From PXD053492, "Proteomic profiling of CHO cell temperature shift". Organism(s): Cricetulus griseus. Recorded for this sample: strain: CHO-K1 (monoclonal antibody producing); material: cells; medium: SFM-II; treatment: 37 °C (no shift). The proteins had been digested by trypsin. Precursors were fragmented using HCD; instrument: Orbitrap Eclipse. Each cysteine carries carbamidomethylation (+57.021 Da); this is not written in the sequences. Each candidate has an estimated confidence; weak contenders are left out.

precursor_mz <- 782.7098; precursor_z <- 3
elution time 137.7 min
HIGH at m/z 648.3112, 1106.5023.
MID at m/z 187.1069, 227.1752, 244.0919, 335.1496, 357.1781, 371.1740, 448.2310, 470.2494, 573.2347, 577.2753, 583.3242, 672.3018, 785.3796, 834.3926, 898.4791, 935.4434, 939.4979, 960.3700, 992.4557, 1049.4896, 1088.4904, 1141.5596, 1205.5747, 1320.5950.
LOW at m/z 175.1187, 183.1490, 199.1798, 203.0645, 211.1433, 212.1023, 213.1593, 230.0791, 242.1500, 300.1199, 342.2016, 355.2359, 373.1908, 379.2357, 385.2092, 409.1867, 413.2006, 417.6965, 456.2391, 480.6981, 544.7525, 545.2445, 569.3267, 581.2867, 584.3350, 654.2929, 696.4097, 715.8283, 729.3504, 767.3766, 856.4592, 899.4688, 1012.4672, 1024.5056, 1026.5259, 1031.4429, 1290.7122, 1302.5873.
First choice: SDPLCVLLQDVGGGTWAELCR, probability 0.99
PTMs: only the fixed ones
Elemental formula: C100H160N28O33S2
Calculated monoisotopic mass: 2345.1144 Da
Explained intensity: 81%
Backbone bonds with an ion: 19 of 20
Source protein: Copine-1 (LOC100756430, A0A9J7H1G1)
Taxon: Cricetulus griseus
Residues the ladder does not order: S1-D2
Assigned peaks: 1106.5023: y(10), 648.3112: y(5), 834.3926: y(6), 577.2753: y(4), 672.3018: b(6), 785.3796: b(7), 583.3242: int. PLCVL, 1088.4904: y(10)-H2O, 1049.4896: y(9), 371.1740: int. PLC, 448.2310: y(3), 1320.5950: y(12), 898.4791: b(8), 1205.5747: y(11), 992.4557: y(8), 573.2347: b(5), 244.0919: int. QD, 357.1781: int. LQD, 1141.5596: b(10), 227.1752: int. LL, 335.1496: y(2), 935.4434: y(7), 696.4097: int. PLCVLL, 183.1490: int. PL-CO, 373.1908: int. LCV, 409.1867: y(6)-NH3 2+, 211.1433: int. PL, 175.1187: y(1), 654.2929: b(6)-H2O, 715.8283: y(13)-H2O 2+, 413.2006: b(4), 544.7525: y(10)-H2O 2+, 300.1199: b(3), 203.0645: b(2), 199.1798: int. LL-CO, 1026.5259: b(9), 385.2092: a(4), 242.1500: int. LQ, 213.1593: int. VL, 417.6965: y(6) 2+, 545.2445: y(10)-NH3 2+, 1302.5873: y(12)-H2O, 355.2359: int. LLQ, 767.3766: b(7)-H2O